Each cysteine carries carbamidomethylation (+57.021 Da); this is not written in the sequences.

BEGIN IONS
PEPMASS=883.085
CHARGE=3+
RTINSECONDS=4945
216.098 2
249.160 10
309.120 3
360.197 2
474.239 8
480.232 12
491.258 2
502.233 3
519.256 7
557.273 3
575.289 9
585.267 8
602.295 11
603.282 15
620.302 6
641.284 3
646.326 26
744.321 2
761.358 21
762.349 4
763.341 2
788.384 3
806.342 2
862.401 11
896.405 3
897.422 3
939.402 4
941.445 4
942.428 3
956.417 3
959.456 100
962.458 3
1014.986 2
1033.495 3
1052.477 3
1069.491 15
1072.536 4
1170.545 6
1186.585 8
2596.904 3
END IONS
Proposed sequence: YLGNATPAENGGNTTNLPTN(deam)ATNNAR, probability 0.90
Modified residues: deamidation on N20 | Intensity explained: 79% | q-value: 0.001 | Taxon: Helicobacter pylori | Measured neutral mass: 2646.233 Da | Order not fixed by the main ion series: Y1-A5, P7-A8, E9-T15, N24-R26
Matched peaks: {"216.098": "NT internal", "249.160": "a2+", "360.197": "y3+", "474.239": "y4+", "480.232": "y9++", "491.258": "a5+", "502.233": "b5-NH3+", "519.256": "b5+", "557.273": "y5-H2O+", "575.289": "y5+", "602.295": "b6-H2O+", "603.282": "b6-NH3+", "620.302": "b6+", "646.326": "y6+", "744.321": "y7-NH3+", "761.358": "y7+", "788.384": "b8+", "862.401": "y8+", "941.445": "y9-H2O+", "942.428": "y9-NH3+", "959.456": "y9+", "1072.536": "y10+", "1186.585": "y11+"}

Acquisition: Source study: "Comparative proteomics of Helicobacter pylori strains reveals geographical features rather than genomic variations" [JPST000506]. Sample details: organism: Helicobacter pylori. Proteins were subjected to digestion with trypsin.